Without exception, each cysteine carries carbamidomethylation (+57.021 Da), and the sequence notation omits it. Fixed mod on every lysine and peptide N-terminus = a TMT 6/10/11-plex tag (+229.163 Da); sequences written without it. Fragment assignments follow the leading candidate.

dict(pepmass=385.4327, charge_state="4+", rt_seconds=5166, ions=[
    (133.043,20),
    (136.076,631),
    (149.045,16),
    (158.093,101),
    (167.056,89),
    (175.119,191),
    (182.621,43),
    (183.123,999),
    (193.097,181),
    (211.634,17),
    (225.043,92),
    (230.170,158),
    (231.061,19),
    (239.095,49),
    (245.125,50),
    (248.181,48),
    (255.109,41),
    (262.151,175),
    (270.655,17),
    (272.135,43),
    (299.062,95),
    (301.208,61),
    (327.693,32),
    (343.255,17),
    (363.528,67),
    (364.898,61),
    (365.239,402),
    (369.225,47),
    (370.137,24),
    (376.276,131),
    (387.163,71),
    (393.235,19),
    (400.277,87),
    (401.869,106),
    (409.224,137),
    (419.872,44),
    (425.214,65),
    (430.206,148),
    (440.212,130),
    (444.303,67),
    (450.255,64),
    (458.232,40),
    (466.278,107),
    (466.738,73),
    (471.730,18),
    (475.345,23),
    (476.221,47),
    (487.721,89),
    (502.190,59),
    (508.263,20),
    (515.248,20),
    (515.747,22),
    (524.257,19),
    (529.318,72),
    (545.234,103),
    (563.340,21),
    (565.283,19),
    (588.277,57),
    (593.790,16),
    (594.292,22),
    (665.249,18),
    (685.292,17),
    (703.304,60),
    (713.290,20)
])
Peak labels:
mz,ion
175.12,y(1) +R
262.15,y(2) +S
425.21,y(3) +Y
588.28,y(4) +Y
703.30,y(5) +D
430.21,y(6)^2+ +R
487.72,y(7)^2+ +D
545.23,y(8)^2+ +D
450.26,b(2) +GY
565.28,b(3) +D
476.22,b(6)^2+ +DRD
158.09,y(1)-17
245.13,y(2)-17
685.29,y(5)-18
387.16,int. DDR
502.19,int. DDRD
136.08,imm Y
230.17,intact tag
What it could be:
1. GYDDRDYYSR, confident
Calculated mass: 1537.7000 Da
Explained intensity: 36%
Cleavages seen: 8 of 9
From protein: Transformer-2 protein homolog beta (TRA2B, P62995)
Species: Homo sapiens
Observed mass: 1537.702 Da

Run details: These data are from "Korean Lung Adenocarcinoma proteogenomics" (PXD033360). The specimen is from Homo sapiens. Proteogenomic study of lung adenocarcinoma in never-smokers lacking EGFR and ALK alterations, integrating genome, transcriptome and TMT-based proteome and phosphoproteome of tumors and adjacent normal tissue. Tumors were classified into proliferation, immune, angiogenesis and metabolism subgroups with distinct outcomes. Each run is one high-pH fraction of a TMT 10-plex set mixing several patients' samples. Protein cleavage by trypsin. Instrument: Q Exactive, HCD.